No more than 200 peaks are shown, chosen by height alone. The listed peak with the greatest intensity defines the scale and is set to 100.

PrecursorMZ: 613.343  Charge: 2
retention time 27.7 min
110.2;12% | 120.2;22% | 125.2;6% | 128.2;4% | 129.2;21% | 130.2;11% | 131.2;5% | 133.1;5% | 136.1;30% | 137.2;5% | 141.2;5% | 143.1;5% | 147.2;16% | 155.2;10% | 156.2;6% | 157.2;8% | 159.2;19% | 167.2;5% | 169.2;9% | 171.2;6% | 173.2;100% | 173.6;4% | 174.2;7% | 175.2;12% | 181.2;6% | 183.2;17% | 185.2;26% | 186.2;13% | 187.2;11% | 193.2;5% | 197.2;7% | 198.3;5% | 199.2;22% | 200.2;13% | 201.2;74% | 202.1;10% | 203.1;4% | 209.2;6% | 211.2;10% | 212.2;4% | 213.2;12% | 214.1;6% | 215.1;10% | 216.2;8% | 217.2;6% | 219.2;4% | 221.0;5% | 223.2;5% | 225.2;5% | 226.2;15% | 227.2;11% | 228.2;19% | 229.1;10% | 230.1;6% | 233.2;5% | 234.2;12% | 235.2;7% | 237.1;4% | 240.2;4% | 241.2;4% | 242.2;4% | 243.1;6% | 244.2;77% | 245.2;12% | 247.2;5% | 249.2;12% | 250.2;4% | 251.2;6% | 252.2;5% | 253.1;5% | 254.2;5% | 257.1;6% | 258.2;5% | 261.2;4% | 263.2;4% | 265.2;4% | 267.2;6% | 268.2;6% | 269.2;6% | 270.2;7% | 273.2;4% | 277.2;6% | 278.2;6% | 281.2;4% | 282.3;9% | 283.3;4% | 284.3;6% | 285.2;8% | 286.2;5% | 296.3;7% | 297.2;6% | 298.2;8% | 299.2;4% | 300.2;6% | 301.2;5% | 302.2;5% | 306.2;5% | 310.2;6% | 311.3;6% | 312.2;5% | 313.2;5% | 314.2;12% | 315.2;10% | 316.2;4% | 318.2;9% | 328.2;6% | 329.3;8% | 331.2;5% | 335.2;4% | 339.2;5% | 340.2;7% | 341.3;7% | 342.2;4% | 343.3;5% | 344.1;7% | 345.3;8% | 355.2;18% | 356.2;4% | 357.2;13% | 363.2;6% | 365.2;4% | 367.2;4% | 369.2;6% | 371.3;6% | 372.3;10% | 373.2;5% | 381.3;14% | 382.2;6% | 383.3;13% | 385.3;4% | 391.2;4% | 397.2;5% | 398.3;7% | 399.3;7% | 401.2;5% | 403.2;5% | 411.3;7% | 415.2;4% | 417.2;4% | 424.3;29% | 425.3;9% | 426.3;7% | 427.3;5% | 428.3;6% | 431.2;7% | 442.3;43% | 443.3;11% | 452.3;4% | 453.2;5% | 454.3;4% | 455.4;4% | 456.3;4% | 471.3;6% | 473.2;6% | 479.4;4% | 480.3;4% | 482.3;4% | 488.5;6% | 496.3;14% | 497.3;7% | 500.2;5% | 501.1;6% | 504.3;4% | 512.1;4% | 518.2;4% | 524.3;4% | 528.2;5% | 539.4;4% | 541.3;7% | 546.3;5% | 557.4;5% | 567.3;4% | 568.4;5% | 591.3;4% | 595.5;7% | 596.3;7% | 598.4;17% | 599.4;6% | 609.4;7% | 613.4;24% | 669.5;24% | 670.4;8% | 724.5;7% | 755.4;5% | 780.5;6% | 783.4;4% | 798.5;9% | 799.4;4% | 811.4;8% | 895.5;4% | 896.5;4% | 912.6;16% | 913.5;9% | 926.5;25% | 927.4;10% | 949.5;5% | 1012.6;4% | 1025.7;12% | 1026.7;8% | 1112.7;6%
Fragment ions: 147.2 y1, 244.2 y2, 345.3 y3, 442.3 y4, 541.3 y5, 598.4 y6, 669.5 y7, 798.5 y8, 912.6 y9, 1025.7 y10, 201.2 b2, 314.2 b3, 428.3 b4, 557.4 b5, 129.2 y1-H2O, 226.2 y2-H2O, 424.3 y4-H2O, 183.2 b2-H2O, 296.3 b3-H2O, 411.3 b4-NH3, 539.4 b5-H2O, 173.2 a2, 443.3 y4 isotope, 599.4 y6 isotope, 670.4 y7 isotope, 799.4 y8 isotope, 913.5 y9 isotope, 1026.7 y10 isotope
Interpretation: SLLNEAGVPTPK, 99%
Molecular formula: C54H92N14O18
Calculated monoisotopic mass: 1224.6714 Da
Bonds covered: 10 of 11
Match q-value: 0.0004
From protein: Succinate--CoA ligase [ADP-forming] subunit beta, mitochondrial (LOC551958, A0A7M7R874)
Position in protein: 451-462
Protein's organism: Apis mellifera
Precursor neutral mass: 1224.671 Da
Termini: one end was not made by the enzyme

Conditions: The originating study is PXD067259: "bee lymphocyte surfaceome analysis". The specimen is from Apis mellifera. The sample: material: hemocytes; extract: cell-surface tryptic shaving peptides. The sample was digested using trypsin. The instrument was Orbitrap Exploris 240, and the fragmentation method was HCD. Fragment tolerance: 0.5 m/z.